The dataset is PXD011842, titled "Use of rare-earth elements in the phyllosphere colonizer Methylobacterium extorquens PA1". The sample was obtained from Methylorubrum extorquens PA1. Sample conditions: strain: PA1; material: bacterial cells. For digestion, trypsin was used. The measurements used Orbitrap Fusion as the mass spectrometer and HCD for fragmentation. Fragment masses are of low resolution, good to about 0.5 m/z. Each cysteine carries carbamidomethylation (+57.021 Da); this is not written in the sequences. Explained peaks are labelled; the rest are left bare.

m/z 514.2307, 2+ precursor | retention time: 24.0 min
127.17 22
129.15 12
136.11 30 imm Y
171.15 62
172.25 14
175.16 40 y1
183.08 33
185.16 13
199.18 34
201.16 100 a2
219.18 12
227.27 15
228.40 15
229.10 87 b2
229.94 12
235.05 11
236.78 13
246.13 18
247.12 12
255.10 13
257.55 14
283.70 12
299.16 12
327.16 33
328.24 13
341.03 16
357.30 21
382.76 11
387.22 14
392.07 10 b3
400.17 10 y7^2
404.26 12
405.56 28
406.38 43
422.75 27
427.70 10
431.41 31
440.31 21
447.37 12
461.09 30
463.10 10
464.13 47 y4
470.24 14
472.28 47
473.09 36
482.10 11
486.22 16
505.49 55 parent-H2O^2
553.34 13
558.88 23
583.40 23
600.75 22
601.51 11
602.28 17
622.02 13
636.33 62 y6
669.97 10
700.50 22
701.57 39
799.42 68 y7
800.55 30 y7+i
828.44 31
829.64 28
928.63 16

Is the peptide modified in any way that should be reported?
No modification to report.

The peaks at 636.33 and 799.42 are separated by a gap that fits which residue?
The difference is 163.09, which corresponds to tyrosine (Y), residue mass 163.06.

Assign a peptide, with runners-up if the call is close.
1) VEYGDGTMR, probability 99%

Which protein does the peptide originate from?
DUF2093 domain-containing protein (BK022_27295, Q8VMU8), residues 16 to 24.

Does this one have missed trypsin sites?
There are none.